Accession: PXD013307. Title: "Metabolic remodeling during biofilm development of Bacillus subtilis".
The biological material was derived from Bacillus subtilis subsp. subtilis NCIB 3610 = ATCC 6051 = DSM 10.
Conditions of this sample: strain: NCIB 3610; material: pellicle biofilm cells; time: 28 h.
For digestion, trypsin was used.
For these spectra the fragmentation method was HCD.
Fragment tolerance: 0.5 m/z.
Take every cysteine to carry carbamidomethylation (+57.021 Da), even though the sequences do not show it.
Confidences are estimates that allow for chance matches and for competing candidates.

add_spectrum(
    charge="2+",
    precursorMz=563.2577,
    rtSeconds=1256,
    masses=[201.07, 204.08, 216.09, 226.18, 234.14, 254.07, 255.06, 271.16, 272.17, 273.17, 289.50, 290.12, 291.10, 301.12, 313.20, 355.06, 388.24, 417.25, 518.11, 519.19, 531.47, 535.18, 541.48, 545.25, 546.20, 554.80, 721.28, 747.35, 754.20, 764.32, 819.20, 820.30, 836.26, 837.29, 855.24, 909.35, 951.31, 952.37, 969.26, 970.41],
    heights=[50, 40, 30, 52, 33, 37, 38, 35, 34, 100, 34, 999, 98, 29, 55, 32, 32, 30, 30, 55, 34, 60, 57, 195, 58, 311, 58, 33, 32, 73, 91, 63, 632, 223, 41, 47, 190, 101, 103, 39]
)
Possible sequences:
* RNTYWDDR (prob. 0.99)
Precursor error: +0.8 ppm; Share of listed intensity explained: 60%; Bonds covered: 7 of 7; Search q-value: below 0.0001; Protein match: Uncharacterized protein YfmG (yfmG, O34722); Precursor neutral mass: 1124.501 Da; Order taken from the database: none
Peak labels: {"y2": 290.12, "y5": 754.20, "y6": 855.24, "y7": 969.26, "b2": 271.16, "b4": 535.18, "b5": 721.28, "b6": 836.26, "b7": 951.31, "y2-NH3": 273.17, "b2-NH3": 254.07, "b3-NH3": 355.06, "b4-NH3": 518.11, "b6-NH3": 819.20, "b7+i": 952.37, "y7+i": 970.41}